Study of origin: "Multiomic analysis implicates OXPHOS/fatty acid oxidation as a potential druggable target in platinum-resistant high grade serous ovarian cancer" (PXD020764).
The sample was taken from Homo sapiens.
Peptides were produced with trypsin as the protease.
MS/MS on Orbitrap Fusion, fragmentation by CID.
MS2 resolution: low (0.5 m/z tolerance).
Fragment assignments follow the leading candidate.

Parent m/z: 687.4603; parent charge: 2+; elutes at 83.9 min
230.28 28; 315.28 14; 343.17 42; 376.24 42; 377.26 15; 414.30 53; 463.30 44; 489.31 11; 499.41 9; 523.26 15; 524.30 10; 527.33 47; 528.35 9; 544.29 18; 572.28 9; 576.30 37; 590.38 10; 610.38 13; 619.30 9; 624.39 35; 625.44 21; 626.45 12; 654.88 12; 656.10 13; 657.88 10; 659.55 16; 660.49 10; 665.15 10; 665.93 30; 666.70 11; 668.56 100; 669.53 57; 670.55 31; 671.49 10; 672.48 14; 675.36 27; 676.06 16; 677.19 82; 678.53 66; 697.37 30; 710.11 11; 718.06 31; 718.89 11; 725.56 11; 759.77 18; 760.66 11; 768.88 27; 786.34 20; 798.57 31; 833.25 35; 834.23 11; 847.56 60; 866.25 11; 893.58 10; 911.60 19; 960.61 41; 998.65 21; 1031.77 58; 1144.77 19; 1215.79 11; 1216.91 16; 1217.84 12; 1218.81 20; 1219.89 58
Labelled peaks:
- p-H2O++, 678.53
- y5, 847.56
- y7, 1031.77
- b2, 414.30
- b3, 527.33
- y2, 463.30
- b1, 343.17
- y1, 376.24
- y6, 960.61
- y3, 576.30
- b5, 798.57
- b4, 697.37
- b7, 998.65
- b6, 911.60
- y1 isotope, 377.26
- a1, 315.28
- b6-H2O, 893.58
- a3, 499.41
- b3 isotope, 528.35
Possible peptides:
1. (+229.16)-LALK(+42.01)TLSK(+229.16) (prob. 99%)
Mods: a TMT 6/10/11-plex tag on the N-terminus, acetylation on K4 and a TMT 6/10/11-plex tag on K8
Calculated mass: 1372.9059 Da
Cleavages seen: 7 of 7
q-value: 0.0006
Measured neutral mass: 1372.906 Da
Order taken from the database: none